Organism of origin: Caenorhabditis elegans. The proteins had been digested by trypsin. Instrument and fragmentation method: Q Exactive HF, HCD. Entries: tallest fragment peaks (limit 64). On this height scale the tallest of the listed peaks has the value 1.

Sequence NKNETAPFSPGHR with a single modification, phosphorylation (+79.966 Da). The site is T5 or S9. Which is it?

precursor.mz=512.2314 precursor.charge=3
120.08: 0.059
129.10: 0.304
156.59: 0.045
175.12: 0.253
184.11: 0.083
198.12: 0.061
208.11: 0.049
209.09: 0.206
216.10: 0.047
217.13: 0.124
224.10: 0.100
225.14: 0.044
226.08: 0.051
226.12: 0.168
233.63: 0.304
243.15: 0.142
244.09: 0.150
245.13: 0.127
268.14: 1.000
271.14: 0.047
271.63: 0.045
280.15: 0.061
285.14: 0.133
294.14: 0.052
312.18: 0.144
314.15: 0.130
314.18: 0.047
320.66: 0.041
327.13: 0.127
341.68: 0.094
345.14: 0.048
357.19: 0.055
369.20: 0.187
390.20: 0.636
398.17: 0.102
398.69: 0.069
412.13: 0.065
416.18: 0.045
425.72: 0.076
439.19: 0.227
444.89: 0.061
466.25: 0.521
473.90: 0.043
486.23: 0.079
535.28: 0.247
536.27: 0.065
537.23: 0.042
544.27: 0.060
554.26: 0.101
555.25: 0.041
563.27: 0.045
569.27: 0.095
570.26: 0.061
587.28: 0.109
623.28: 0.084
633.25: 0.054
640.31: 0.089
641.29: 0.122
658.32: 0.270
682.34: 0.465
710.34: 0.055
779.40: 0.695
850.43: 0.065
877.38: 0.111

Modification site S9, peptide NKNETAPFS(+79.97)PGHR. Evidence: y7^2 at 439.19, b6 at 658.32 and y7 at 877.38. Fits S9. Does not fit T5.

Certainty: 0.99
Fragment ions:
y1 175.12
y2 312.18
y2^2 156.59
y3 369.20
y4 466.25
y4^2 233.63
y5 633.25
y7 877.38
y7^2 439.19
b2 243.15
b3 357.19
b4 486.23
b5 587.28
b5^2 294.14
b6 658.32
y5-H3PO4 535.28
y5-H3PO4^2 268.14
y6-H3PO4 682.34
y6-H3PO4^2 341.68
y7-H3PO4 779.40
y7-H3PO4^2 390.20
y8-H3PO4 850.43
y8-H3PO4^2 425.72
b2-H2O 225.14
b2-NH3 226.12
b5-H2O 569.27
b5-H2O^2 285.14
b6-H2O 640.31
b6-NH3 641.29
b6-H2O^2 320.66
b11-H3PO4^2 563.27
int(NE-CO) 216.10
int(PF-CO) 217.13
int(NE-H2O) 226.08
int(NE) 244.09
int(PF) 245.13
int(NET-H2O) 327.13
int(NET) 345.14
int(PFS(+79.97)) 412.13
F immonium 120.08